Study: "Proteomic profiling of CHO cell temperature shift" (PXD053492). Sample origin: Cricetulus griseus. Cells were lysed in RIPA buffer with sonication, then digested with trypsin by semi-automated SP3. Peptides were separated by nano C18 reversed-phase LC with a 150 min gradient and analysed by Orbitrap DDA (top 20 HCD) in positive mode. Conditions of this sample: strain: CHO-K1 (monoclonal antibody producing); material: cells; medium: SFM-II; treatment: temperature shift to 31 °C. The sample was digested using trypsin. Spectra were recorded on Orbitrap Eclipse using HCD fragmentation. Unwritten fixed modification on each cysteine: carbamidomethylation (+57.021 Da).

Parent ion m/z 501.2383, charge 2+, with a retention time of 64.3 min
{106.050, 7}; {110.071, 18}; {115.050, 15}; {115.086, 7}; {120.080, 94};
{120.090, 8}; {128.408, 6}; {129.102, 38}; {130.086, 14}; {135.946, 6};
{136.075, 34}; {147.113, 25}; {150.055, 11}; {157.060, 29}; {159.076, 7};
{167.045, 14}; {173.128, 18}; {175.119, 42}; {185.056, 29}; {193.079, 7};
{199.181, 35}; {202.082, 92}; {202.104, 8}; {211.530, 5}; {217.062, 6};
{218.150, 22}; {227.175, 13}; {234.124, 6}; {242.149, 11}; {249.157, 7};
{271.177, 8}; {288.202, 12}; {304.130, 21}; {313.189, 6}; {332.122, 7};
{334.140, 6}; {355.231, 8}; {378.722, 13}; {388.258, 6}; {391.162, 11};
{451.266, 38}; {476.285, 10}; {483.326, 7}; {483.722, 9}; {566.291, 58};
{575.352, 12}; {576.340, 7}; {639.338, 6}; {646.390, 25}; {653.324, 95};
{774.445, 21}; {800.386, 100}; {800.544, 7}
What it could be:
  SNFSDYIR, secure
Bonds covered: 6 of 7; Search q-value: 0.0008; Protein match: Ubiquitin-like modifier-activating enzyme 1 (Uba1, G3IBG3); Position in protein: 281-288; Organism: Cricetulus griseus; Specificity: one end was not made by the enzyme
Ion assignments: 120.08 [imm F], 136.08 [imm Y], 175.12 [y1], 185.06 [b2-NH3], 202.08 [b2], 271.18 [y2-NH3], 288.20 [y2], 332.12 [b3-NH3], 451.27 [y3], 566.29 [y4], 653.32 [y5], 800.39 [y6]